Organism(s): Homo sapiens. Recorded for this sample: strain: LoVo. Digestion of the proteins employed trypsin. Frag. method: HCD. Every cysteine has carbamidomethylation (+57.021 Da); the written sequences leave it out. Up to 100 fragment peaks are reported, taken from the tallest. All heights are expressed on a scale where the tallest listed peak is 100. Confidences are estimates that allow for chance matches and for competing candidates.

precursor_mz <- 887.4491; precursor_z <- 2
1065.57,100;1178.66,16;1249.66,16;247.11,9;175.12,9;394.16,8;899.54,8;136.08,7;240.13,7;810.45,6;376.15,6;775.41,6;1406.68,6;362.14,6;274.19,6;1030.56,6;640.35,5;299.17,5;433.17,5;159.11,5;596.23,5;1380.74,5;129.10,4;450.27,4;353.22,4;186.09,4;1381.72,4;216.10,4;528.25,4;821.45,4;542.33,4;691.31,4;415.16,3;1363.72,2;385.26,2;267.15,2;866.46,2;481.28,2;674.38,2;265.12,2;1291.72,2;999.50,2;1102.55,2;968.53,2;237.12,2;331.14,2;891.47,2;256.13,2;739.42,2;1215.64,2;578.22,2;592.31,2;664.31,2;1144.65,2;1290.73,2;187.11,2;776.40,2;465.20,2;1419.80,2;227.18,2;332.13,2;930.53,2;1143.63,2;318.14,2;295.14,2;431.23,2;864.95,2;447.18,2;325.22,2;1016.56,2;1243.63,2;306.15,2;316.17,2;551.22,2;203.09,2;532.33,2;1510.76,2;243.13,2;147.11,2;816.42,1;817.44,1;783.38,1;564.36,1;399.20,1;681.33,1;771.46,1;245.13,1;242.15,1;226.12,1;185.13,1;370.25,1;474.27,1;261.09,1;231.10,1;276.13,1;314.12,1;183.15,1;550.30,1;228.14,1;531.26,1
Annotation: y9 at 1065.57, y10 at 1178.66, b2-H2O at 247.11, y1 at 175.12, b3 at 394.16, imm(Y) at 136.08, b3-H2O at 376.15, int(TEM) at 362.14, y2 at 274.19, int(TEMA) at 433.17, b5 at 596.23, y12 at 1380.74, y7 at 821.45, b6-H2O at 691.31, y12-NH3 at 1363.72, int(FF-CO) at 267.15, y6 at 674.38, b2 at 265.12, y8 at 968.53, a2 at 237.12, b5-H2O at 578.22, int(PFFSL) at 592.31, int(EMA) at 332.13, int(FF) at 295.14, int(MAL) at 316.17, int(MA) at 203.09, int(PF) at 245.13, int(AL) at 185.13, y4 at 474.27, int(EM) at 261.09, int(TE) at 231.10, int(EMA-H2O) at 314.12
Proposed peptides:
#1 YTEMALPFFSLAEVR [near certain]
Modified residues: none
Theoretical neutral mass: 1772.8807 Da
Precursor error: +1.6 ppm
Protein: Myogenesis-regulating glycosidase (MYORG, Q6NSJ0)
Residues: 490-504
Order not fixed by the main ion series: Y1-T2, M4-A5, S10-L11, A12-E13